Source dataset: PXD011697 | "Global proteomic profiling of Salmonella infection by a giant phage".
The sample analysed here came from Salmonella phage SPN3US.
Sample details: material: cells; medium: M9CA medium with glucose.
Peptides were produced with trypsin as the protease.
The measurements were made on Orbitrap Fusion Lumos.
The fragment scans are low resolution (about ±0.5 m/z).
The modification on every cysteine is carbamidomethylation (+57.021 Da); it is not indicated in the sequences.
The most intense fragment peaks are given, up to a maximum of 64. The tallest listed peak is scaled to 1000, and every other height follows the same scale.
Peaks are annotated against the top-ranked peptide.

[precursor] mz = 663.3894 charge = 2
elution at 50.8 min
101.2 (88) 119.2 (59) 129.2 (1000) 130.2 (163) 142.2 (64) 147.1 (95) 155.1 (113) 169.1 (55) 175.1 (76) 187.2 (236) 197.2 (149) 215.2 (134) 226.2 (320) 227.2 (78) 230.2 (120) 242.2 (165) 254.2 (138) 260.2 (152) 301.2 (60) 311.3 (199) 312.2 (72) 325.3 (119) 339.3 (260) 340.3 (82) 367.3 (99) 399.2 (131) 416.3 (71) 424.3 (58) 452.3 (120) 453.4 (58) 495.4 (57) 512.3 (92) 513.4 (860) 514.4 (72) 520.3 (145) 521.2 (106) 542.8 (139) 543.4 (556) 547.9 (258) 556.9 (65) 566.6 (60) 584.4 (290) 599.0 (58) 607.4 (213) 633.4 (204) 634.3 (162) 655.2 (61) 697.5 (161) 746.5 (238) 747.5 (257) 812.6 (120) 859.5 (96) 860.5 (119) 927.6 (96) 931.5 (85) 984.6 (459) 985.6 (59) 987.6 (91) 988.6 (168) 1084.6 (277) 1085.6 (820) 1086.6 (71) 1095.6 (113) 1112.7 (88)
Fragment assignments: y1 = 175.1, y4 = 520.3, y5 = 633.4, y6 = 746.5, y7 = 859.5, y9 = 987.6, y10 = 1084.6, y10++ = 542.8, b2 = 242.2, b3 = 339.3, a3 = 311.3
Possible identities:
1) LKPGAILINACR	0.90
Monoisotopic mass: 1324.7649 Da
Precursor mass error: -0.5 ppm
Precursor neutral mass: 1324.764 Da
Residues whose order the peaks leave open: L1-K2, G4-A5, N9-C11